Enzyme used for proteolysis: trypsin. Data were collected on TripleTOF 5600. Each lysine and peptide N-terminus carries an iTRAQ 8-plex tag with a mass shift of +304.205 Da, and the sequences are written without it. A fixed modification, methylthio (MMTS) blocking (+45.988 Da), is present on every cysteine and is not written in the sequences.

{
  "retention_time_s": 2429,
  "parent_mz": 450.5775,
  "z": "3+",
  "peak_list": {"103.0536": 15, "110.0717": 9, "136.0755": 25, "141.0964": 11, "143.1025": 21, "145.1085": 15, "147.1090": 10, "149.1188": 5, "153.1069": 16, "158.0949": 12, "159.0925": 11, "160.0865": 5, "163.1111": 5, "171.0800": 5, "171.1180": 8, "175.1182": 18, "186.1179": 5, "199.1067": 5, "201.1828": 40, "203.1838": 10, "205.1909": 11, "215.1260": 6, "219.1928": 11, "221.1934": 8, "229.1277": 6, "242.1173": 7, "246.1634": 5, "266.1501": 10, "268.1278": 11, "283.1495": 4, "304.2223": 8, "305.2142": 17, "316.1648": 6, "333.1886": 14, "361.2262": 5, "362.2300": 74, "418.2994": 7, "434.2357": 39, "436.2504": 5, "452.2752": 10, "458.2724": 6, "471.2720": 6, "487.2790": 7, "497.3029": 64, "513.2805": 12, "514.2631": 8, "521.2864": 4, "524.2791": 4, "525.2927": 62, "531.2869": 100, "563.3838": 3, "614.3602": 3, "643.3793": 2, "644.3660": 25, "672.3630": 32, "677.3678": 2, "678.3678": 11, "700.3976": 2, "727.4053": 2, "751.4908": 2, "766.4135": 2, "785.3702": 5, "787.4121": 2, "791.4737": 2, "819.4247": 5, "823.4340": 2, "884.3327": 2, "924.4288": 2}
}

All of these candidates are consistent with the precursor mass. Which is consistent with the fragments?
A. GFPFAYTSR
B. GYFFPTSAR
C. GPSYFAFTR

Answer: B
Matched b and y ion counts: 2 for A, 10 for B and 2 for C.

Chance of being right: 99%
Explained peaks: 136.0755 [immonium Y], 158.0949 [y1-NH3], 175.1182 [y1], 199.1067 [PT internal], 229.1277 [y2-NH3], 266.1501 [y5²⁺], 305.2142 [tag ion], 316.1648 [y3-NH3], 333.1886 [y3], 362.2300 [b1], 434.2357 [y4], 497.3029 [a2], 513.2805 [y5-H2O], 514.2631 [y5-NH3], 525.2927 [b2], 531.2869 [y5], 644.3660 [a3], 672.3630 [b3], 678.3678 [y6], 819.4247 [b4]